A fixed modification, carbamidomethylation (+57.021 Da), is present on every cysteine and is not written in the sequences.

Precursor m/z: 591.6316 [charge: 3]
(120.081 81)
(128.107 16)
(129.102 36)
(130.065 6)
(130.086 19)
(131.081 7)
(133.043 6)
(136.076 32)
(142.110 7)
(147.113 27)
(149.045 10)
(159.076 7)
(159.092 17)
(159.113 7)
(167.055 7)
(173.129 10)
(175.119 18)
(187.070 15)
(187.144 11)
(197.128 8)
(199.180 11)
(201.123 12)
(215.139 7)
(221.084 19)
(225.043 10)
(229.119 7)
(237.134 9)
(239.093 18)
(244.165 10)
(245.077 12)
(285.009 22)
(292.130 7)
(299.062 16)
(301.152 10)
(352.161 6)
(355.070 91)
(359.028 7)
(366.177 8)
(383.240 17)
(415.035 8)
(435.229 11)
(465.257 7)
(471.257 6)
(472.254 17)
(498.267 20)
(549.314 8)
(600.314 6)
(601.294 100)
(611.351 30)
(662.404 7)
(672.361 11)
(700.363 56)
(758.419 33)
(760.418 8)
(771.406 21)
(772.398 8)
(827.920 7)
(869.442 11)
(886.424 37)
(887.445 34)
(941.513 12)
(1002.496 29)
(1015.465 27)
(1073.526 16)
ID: SRDLQ[Deamidated]VADEFLDHVK
ID confidence: confident, 99%
PTMs: deamidation on Q5
Molecular formula: C77H121N21O27
Calculated mass: 1771.8741 Da
Mass error: -0.6 ppm
Matched intensity: 58%
Backbone bonds with an ion: 10 of 14
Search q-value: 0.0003
Organism: Dicentrarchus labrax
Measured neutral mass: 1771.873 Da
Assigned peaks: 120.081 [F immonium], 129.102 [y(1)-H2O], 130.086 [y(1)-NH3], 147.113 [y(1)], 159.076 [int AD-CO], 187.070 [int AD], 201.123 [int DL-CO], 229.119 [int DL], 237.134 [int HV], 245.077 [int DE], 301.152 [b(5)++], 352.161 [int DHV], 366.177 [int LDH], 383.240 [y(3)], 435.229 [y(7)-H2O++], 472.254 [b(4)], 498.267 [y(4)], 601.294 [b(5)], 611.351 [y(5)], 700.363 [b(6)], 758.419 [y(6)], 771.406 [b(7)], 869.442 [y(7)-H2O], 886.424 [b(8)], 1002.496 [y(8)], 1015.465 [b(9)], 1073.526 [y(9)]

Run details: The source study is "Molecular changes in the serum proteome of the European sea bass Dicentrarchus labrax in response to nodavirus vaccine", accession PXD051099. This sample is of Dicentrarchus labrax origin. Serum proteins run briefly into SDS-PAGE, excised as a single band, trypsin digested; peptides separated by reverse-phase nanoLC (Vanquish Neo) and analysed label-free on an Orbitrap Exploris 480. Conditions of this sample: material: blood serum. The sample was digested using trypsin. Instrument for these spectra: Orbitrap Exploris 480.